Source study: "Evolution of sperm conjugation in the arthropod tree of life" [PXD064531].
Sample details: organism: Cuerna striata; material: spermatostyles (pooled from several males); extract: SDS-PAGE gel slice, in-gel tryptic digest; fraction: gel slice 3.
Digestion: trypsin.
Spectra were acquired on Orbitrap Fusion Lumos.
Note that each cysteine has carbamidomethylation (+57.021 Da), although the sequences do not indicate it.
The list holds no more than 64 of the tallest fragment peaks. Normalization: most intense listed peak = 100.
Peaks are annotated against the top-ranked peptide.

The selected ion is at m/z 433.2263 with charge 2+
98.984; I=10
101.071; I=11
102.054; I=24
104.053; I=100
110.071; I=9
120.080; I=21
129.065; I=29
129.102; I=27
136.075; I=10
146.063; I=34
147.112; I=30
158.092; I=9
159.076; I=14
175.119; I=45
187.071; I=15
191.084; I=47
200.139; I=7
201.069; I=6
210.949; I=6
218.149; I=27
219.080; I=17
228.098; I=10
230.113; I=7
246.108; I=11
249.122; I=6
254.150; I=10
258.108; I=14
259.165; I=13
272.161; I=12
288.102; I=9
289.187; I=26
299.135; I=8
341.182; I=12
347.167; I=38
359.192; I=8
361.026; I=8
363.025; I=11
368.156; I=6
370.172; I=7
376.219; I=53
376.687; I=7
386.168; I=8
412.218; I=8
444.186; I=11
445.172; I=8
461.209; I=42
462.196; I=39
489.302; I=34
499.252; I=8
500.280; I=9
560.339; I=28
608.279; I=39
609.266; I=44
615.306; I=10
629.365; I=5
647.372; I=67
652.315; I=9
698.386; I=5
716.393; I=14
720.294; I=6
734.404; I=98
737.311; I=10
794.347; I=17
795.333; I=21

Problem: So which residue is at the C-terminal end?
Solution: Lysine, i.e. K.

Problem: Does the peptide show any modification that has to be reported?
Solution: No modifications to list.

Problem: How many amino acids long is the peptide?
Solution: It contains 9 residues.

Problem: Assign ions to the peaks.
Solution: 147.112 (y1); 218.149 (y2); 289.187 (y3); 376.219 (y4); 489.302 (y5); 560.339 (y6); 647.372 (y7); 734.404 (y8); 219.080 (b2); 129.102 (y1-H2O); 200.139 (y2-H2O); 272.161 (y3-NH3); 359.192 (y4-NH3); 629.365 (y7-H2O); 716.393 (y8-H2O); 201.069 (b2-H2O); 288.102 (b3-H2O); 191.084 (a2); 159.076 (int SA); 228.098 (int SSA-H2O); 230.113 (int SAA); 246.108 (int SSA); 104.053 (immonium M)

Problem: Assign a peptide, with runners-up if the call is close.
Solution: MSSALSAAK (near certain, 99%)

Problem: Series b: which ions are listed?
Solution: b2.

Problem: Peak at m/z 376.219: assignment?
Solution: Peak at m/z 376.219, assigned y4: the last 4 residues (SAAK), charge 1+.

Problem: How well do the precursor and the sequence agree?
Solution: +0.6 ppm, based on a calculated m/z of 433.2260.

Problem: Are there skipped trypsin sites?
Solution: No missed sites.